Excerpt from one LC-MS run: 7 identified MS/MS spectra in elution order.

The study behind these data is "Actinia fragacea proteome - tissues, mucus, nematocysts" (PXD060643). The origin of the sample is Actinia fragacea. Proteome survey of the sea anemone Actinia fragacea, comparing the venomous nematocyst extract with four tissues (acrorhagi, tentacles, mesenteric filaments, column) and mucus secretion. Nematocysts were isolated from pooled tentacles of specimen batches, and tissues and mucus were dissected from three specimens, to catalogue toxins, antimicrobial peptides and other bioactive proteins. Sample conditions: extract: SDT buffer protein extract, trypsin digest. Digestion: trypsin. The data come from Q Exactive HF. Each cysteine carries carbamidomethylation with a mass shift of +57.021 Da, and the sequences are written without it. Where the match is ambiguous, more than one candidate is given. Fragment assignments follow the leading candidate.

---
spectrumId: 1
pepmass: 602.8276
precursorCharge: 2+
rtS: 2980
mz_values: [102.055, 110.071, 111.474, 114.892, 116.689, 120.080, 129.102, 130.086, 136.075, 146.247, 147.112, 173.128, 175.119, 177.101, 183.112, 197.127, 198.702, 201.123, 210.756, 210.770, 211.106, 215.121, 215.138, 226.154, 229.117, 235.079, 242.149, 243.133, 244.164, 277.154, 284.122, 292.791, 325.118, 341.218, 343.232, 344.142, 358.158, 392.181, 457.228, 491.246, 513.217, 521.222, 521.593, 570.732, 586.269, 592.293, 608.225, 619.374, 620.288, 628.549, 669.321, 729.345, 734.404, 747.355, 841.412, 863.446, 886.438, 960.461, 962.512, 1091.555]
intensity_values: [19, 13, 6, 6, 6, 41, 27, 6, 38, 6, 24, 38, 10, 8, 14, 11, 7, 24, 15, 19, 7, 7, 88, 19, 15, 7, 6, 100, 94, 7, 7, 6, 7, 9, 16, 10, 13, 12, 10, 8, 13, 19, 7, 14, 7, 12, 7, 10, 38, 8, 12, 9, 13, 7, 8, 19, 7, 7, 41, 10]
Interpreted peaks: 102.055 Imm-E, 129.102 y_1-H2O, 130.086 y_1-NH3, 136.075 Imm-Y, 147.112 y_1, 197.127 internal-VP, 201.123 internal-EV-CO, 211.106 internal-EV-H2O, 215.138 a_2, 226.154 y_2-H2O, 229.117 internal-EV, 243.133 b_2, 244.164 y_2, 277.154 internal-LY, 343.232 y_3, 344.142 internal-VED, 358.158 internal-EVE, 392.181 internal-DLY, 457.228 internal-VEDL, 491.246 internal-DLYV, 521.222 internal-EDLY, 586.269 b_5, 619.374 y_5, 734.404 y_6, 863.446 y_7, 962.512 y_8, 1091.555 y_9
Call: IEVEDLYVPK 99%

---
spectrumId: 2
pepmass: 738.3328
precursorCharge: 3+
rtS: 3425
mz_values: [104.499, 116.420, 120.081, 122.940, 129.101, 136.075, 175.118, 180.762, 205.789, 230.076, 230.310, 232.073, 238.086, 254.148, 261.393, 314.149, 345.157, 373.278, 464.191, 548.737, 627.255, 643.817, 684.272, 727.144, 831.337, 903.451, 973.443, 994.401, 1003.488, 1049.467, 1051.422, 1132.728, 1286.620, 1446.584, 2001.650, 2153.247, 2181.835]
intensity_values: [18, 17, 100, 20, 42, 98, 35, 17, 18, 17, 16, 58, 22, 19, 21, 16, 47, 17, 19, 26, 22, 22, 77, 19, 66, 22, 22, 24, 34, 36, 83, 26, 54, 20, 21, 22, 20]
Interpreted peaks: 120.081 Imm-F, 136.075 Imm-Y, 175.118 y_1, 464.191 y_3, 627.255 y_4, 684.272 y_5, 831.337 y_6, 994.401 y_7, 1049.467 b_9, 1051.422 y_8
Call: KCPSFLDSNLGYFGYCER 90%

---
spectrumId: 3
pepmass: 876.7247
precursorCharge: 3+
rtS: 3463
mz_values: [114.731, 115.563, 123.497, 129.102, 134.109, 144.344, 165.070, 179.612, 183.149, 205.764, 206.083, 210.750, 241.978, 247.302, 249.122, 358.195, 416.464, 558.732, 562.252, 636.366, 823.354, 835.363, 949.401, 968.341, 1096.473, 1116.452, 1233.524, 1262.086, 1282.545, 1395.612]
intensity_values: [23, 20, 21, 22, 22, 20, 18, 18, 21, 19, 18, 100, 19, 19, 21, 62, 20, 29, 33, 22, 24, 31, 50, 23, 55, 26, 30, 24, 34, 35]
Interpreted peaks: 558.732 b_10-H2O++, 562.252 y_5, 835.363 y_7, 949.401 y_8, 1096.473 y_9, 1116.452 b_10-H2O, 1233.524 b_11, 1282.545 y_11, 1395.612 y_12
Call: KM(+15.99)AQEQEEGSVLDAFNSWDQSGR 90%

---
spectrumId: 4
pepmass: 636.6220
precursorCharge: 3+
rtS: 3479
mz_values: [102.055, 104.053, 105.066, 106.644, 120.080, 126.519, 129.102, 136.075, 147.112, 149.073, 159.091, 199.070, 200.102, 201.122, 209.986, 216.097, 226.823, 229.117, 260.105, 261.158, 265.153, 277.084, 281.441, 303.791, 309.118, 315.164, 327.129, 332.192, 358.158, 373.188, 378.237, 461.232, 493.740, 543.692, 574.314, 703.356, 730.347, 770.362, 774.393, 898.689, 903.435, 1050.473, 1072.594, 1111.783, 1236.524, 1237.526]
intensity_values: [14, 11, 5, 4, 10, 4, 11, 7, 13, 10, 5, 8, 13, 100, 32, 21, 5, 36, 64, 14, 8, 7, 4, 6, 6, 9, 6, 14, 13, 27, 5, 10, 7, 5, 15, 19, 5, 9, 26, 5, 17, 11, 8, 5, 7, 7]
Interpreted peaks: 102.055 Imm-E, 104.053 Imm-M, 129.102 y_1-H2O, 147.112 y_1, 201.122 a_2, 216.097 internal-SQ, 229.117 b_2, 277.084 internal-M(+15.99)E, 315.164 y_3-NH3, 332.192 y_3, 358.158 b_3, 461.232 y_4, 574.314 y_5, 703.356 y_6, 774.393 y_7, 903.435 y_8, 1050.473 y_9, 1236.524 y_11, 1237.526 y_11 iso1
Call: DLESQVDAM(+15.99)EAELENAK 99%

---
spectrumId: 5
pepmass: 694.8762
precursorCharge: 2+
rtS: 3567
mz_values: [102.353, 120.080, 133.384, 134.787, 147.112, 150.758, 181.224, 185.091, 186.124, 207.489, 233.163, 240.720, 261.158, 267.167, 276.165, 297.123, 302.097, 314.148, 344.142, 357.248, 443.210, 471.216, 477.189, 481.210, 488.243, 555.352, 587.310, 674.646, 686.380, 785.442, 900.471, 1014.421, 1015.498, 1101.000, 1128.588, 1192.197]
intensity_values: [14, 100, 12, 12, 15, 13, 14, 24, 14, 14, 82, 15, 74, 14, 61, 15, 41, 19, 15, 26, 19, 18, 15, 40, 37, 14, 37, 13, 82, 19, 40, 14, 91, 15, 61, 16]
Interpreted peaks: 120.080 Imm-F, 233.163 a_2, 261.158 b_2, 276.165 y_2, 344.142 internal-IDD, 443.210 internal-IDDV, 471.216 y_4-NH3, 488.243 y_4, 587.310 y_5, 686.380 y_6, 785.442 y_7, 900.471 y_8, 1015.498 y_9, 1128.588 y_10
Call: IFIDDVVVPDTR 99%

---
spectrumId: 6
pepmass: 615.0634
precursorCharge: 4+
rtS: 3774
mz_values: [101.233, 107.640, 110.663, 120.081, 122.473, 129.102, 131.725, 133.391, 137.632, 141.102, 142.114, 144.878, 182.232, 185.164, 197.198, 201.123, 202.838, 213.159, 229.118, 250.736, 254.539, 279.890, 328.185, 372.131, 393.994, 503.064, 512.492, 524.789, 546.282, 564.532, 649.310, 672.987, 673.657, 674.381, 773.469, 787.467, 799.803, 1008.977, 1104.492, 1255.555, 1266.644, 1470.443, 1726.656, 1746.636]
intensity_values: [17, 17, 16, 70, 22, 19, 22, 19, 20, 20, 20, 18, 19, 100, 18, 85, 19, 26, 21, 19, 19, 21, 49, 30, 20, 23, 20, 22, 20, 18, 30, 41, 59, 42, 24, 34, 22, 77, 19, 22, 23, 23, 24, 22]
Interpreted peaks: 120.081 Imm-F, 129.102 y_1-H2O, 185.164 a_2, 213.159 b_2, 328.185 b_3, 372.131 internal-PCN, 524.789 y_8++, 672.987 y_16+++, 674.381 y_5, 787.467 y_6, 1008.977 y_16++
Call: IVDIPCNIMHTDNFLEEIRK 90%

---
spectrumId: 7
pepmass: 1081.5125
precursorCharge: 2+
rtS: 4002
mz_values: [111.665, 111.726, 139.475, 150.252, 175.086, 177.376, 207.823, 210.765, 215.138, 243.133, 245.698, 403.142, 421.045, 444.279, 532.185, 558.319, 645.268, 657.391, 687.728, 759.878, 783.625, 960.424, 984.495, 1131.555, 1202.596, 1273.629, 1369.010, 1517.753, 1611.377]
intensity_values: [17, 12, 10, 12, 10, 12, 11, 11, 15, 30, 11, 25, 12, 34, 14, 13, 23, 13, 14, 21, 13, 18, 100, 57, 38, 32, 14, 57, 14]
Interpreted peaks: 215.138 a_2, 243.133 b_2, 403.142 internal-ESAD, 444.279 y_4, 558.319 y_5, 645.268 b_6, 657.391 y_6, 960.424 b_9, 984.495 y_9, 1131.555 y_10, 1202.596 y_11, 1273.629 y_12, 1517.753 y_14
Call: IEESADPFAAFPDDVNPVTK 90%